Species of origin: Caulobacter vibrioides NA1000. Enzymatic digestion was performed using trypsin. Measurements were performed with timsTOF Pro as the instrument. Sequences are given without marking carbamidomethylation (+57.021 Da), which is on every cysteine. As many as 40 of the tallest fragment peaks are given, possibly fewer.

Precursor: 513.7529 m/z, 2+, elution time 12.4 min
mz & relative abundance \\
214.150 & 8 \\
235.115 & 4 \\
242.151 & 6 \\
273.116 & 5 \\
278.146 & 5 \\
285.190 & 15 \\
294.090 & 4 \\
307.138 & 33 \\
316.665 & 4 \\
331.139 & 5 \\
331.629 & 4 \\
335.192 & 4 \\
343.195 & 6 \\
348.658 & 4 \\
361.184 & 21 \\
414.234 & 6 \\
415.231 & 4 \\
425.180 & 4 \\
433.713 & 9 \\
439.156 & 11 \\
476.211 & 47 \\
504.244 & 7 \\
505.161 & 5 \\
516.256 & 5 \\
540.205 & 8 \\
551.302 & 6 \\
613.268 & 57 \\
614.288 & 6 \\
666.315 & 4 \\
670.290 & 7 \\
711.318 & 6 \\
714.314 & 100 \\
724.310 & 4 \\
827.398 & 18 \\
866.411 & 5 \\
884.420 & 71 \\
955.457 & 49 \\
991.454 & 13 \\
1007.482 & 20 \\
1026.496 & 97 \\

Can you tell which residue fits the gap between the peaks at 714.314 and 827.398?
Gap 113.084: leucine or isoleucine (L/I), residue mass 113.084.

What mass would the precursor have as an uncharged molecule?
1025.491 Da. Working: subtract the proton mass 1.00728 from the m/z, then multiply by 2.

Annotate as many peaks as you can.
361.184,y3 +ADR
476.211,y4 +D
613.268,y5 +H
307.138,y5(2+)
714.314,y6 +T
827.398,y7 +L
884.420,y8 +G
955.457,y9 +A
414.234,b5
666.315,b7 +HD
273.116,y2-NH3
348.658,y6-H2O(2+)
866.411,y8-H2O
433.713,y8-H2O(2+)
1026.496,parent
242.151,int. AGL
343.195,int. AGLT
425.180,int. THDA
439.156,int. HDAD

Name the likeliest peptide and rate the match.
AAGLTHDADR (prob. 99%)

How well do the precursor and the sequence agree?
Calculated m/z 513.7518 implies an error of +2.2 ppm.

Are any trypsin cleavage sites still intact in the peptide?
No missed cleavages.

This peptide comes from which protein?
Lysophospholipase L2 (CCNA_01808, A0A0H3C897), residues 229 to 238.